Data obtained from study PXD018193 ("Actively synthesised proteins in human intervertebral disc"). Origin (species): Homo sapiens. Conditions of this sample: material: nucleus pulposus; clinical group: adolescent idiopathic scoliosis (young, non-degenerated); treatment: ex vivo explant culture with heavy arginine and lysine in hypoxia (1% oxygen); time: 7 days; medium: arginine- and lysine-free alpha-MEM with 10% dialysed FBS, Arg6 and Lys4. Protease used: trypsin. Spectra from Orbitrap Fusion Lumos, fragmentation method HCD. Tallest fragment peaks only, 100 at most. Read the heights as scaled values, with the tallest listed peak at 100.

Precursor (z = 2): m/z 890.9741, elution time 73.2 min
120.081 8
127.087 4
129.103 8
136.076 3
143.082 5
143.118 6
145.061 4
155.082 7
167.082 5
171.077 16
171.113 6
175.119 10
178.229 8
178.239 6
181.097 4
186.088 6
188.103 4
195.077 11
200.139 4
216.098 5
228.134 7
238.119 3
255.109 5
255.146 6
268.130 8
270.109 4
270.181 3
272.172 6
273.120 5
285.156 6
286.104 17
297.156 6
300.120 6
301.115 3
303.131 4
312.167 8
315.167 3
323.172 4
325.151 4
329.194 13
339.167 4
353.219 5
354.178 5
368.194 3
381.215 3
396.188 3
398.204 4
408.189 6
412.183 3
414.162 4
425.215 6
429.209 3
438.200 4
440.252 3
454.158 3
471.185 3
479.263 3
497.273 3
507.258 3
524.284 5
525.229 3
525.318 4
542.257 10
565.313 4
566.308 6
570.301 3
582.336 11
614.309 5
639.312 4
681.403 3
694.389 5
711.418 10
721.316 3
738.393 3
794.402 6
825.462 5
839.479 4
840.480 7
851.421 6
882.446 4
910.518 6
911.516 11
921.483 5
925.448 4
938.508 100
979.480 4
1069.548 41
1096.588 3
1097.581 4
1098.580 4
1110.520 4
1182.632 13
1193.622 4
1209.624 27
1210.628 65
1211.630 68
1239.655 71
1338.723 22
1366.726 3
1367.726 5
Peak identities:
ion	m/z
y1	175.119
y2	272.172
y3	329.194
y5	525.318
y6	582.336
y7	681.403
y9	825.462
y10	938.508
y11	1069.548
y12	1182.632
y13	1239.655
y14	1338.723
b2	171.113
b3	228.134
b4	315.167
y2-NH3	255.146
y3-NH3	312.167
y6-NH3	565.313
y10-NH3	921.483
b4-H2O	297.156
b5-H2O	425.215
b6-H2O	524.284
b8-H2O	694.389
a2	143.118
a3	200.139
internal GP-CO	127.087
internal P(+15.99)G-CO	143.082
internal GS	145.061
internal GP	155.082
internal P(+15.99)G	171.077
internal SQ-CO	188.103
internal SQ	216.098
internal GSQ-H2O	255.109
internal VGL	270.181
internal GSQ	273.120
internal QVG	285.156
internal VGPV	353.219
Sequence: GLGSQVGLMP(+15.99)GSVGPVGPR
Chance of being right: 99%
Other possibilities: none
Modifications: oxidation on P10
Theoretical neutral mass: 1779.9302 Da
Error: +2.0 ppm
Protein: Collagen alpha-2(V) chain (COL5A2, P05997)
Observed mass: 1779.934 Da
Order not shown by the fragments: G1-L2, G11-S12, P15-V16